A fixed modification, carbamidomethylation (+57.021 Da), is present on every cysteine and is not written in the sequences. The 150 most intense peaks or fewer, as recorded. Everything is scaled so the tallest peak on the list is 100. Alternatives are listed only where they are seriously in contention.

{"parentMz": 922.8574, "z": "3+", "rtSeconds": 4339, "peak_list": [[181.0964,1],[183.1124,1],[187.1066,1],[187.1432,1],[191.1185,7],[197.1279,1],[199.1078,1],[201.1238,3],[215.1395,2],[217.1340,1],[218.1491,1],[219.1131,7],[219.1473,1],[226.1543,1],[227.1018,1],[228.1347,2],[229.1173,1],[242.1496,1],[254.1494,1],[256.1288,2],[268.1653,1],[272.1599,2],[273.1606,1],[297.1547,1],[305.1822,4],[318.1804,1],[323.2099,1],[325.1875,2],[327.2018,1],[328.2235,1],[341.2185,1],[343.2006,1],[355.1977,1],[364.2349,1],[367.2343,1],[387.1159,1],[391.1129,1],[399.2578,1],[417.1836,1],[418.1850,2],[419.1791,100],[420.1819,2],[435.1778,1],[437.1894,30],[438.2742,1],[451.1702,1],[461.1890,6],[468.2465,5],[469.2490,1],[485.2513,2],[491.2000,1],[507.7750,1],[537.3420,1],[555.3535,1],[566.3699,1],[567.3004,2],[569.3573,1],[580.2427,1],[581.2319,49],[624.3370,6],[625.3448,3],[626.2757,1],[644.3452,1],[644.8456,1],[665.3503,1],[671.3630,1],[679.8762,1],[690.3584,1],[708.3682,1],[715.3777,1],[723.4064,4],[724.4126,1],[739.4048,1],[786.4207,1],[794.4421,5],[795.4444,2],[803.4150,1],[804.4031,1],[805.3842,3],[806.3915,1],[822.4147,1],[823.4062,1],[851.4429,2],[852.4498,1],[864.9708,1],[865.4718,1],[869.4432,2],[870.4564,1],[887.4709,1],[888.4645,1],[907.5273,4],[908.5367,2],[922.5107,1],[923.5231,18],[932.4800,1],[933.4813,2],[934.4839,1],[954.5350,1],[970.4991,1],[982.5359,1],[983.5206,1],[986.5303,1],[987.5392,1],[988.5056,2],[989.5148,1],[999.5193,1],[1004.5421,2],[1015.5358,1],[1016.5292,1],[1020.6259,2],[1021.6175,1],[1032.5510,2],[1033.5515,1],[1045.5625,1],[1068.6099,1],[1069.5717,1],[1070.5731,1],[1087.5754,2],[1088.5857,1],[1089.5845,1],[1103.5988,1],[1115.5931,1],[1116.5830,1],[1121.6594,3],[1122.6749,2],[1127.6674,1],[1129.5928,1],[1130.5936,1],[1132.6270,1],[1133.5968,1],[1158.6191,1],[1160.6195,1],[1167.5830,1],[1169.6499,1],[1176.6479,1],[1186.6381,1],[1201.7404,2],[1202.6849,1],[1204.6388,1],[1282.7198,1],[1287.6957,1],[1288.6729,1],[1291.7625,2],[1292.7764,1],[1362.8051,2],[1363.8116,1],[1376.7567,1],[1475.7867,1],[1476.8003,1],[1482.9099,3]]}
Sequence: AFVTDRDKVTATVAGLTLLAVGVYSAK - secure
Formula: C125H208N32O38
Calculated mass: 2765.5327 Da
Precursor mass error: +6.4 ppm
Measured neutral mass: 2765.550 Da
Peak labels: y2 at 218.1491, y3 at 305.1822, y4 at 468.2465, y6 at 624.3370, y7 at 723.4064, y8 at 794.4421, y9 at 907.5273, y11 at 1121.6594, y13 at 1291.7625, y14 at 1362.8051, b2 at 219.1131, b3 at 318.1804, b6 at 690.3584, b7 at 805.3842, b8 at 933.4813, b9 at 1032.5510, b10 at 1133.5968, b10²⁺ at 567.3004, b11 at 1204.6388, b14 at 1475.7867, y2-NH3 at 201.1238, b9-H2O²⁺ at 507.7750, b10-H2O at 1115.5931, b12-H2O²⁺ at 644.3452, b17-H2O²⁺ at 864.9708, a2 at 191.1185, a11 at 1176.6479, int(VAG) at 228.1347, int(AGL) at 242.1496, int(VTA-H2O) at 254.1494, int(VTA) at 272.1599, int(AVGV) at 327.2018, int(LTL) at 328.2235, int(VAGL) at 341.2185, int(DKV) at 343.2006, int(TLLA) at 399.2578, int(VTA) 13C at 273.1606, y4 13C at 469.2490, y6 13C at 625.3448, b12-H2O²⁺ 13C at 644.8456, y7 13C at 724.4126, y8 13C at 795.4444, b7 13C at 806.3915, b17-H2O²⁺ 13C at 865.4718, y9 13C at 908.5367, b8 13C at 934.4839, b9 13C at 1033.5515, y13 13C at 1292.7764, y14 13C at 1363.8116, b14 13C at 1476.8003

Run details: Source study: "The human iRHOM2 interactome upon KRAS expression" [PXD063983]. Organism: Homo sapiens. Recorded for this sample: material: cells (anti-HA immunoprecipitate); genotype: HA-iRhom2 wild type; treatment: GFP control; medium: DMEM high glucose with 10% FBS; extract: anti-HA pull-down, on-bead tryptic digest. For digestion, trypsin was used. MS/MS on Q Exactive, fragmentation by HCD.